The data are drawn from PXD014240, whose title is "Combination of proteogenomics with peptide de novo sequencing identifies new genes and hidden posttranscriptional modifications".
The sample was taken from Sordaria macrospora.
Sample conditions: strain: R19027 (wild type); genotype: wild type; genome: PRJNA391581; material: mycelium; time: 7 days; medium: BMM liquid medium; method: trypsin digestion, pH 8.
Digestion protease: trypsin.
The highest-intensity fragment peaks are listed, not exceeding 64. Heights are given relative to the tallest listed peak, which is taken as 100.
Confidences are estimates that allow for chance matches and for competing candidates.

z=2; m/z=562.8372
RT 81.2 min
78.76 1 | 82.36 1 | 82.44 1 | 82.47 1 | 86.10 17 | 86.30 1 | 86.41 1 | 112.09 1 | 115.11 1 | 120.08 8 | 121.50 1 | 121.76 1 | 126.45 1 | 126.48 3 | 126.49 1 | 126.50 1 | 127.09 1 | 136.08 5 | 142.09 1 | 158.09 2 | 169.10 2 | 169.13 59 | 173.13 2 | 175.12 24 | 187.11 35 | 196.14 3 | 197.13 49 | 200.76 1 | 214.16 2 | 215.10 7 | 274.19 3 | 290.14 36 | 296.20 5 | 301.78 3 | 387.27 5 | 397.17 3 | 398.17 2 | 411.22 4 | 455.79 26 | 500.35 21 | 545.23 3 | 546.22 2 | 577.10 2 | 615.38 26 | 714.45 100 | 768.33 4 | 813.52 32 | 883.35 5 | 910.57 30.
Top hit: DVPVVDILVR
Assignment confidence: 0.99
Runners-up: n/a
PTMs: none | Chemical formula: C51H89N13O15 | Calculated monoisotopic mass: 1123.6601 Da | Precursor mass error: -0.2 ppm | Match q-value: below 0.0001 | Protein's organism: Sordaria macrospora | Precursor neutral mass: 1123.660 Da | Order not shown by the fragments: D1-V2
Peak annotations:
ion	m/z
y6	714.45
int. VP-CO	169.13
int. VP	197.13
a2	187.11
y7	813.52
y8	910.57
y5	615.38
y8 2+	455.79
y1	175.12
y4	500.35
immonium L/I	86.10
b2	215.10
y3	387.27
int. VPV	296.20
b4	411.22
y2	274.19
y1-NH3	158.09
immonium R-NH3	112.09